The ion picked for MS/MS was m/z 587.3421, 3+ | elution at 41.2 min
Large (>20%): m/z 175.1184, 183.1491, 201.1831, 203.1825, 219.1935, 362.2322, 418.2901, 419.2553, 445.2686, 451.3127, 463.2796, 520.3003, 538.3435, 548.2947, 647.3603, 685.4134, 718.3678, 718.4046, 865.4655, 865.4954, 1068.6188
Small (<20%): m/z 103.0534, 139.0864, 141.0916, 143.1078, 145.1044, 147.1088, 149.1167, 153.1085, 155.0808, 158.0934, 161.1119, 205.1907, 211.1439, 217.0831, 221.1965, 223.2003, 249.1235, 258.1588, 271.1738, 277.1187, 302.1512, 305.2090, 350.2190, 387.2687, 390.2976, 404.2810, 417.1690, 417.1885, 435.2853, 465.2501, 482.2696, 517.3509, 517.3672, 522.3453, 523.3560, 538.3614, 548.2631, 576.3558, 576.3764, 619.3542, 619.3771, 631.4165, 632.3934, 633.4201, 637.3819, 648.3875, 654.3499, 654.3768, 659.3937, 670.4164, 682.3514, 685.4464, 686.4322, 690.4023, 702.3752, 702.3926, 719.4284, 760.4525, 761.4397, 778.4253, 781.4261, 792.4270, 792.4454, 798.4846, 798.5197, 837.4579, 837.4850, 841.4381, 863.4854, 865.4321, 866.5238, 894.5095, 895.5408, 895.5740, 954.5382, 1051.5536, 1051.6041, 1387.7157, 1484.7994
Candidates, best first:
  [+304.2054]-GGEVAFPLFSK[+304.2054]	0.99
Calculated mass: 1759.0130 Da; Error: -4.8 ppm; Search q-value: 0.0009; Neutral mass: 1759.004 Da; Order not shown by the fragments: none
Identified fragments: whole tag 305.2090, b1+ 362.2322, b2+ 419.2553, y1+ 451.3127, a3+ 520.3003, y2+ 538.3435, b3+ 548.2947, b4+ 647.3603, y3+ 685.4134, a5+ 690.4023, b5+ 718.4046, y4+ 798.4846, b6+ 865.4655, y5+ 895.5408

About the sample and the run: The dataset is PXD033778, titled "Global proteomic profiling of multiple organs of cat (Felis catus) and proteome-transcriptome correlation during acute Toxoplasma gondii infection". The sample was taken from Felis catus. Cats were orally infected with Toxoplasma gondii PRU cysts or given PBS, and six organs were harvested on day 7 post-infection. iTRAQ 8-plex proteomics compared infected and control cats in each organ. Conditions of this sample: time: 7 days post-infection. The enzyme used for digestion was trypsin. Instrument of acquisition: TripleTOF 5600.